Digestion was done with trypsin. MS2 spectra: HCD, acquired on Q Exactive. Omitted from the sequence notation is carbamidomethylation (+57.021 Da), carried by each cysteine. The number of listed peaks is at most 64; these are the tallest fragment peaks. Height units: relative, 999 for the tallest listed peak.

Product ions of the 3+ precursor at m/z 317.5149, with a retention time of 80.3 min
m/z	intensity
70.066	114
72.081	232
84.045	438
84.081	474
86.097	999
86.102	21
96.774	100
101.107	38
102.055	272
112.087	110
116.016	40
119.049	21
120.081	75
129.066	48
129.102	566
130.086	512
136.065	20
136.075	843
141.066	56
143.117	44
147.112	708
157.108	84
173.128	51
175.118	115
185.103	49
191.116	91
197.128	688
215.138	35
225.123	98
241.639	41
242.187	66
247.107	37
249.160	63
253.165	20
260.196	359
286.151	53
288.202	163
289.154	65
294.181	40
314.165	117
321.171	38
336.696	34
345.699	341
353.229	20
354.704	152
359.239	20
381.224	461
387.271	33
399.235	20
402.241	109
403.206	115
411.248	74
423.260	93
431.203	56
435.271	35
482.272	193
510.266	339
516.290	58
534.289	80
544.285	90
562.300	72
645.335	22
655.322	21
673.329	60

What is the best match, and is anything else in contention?
#1 ELREYLK - secure, 99%

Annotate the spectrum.
imm. E-H2O 84.045; imm. K-NH3 84.081; imm. L/I 86.097; imm. K 101.107; a1 102.055; imm. R-NH3 112.087; y1-H2O 129.102; y1-NH3 130.086; imm. Y 136.075; y1 147.112; b3-H2O^2+ 191.116; a2 215.138; b2-H2O 225.123; y2-H2O 242.187; y2 260.196; internal RE 286.151; y5-H2O^2+ 345.699; y5^2+ 354.704; b3-H2O 381.224; b3 399.235; y6-H2O^2+ 402.241; y6^2+ 411.248; y3 423.260; b4-H2O 510.266; y4-H2O 534.289; internal LREY 562.300; b5-H2O 673.329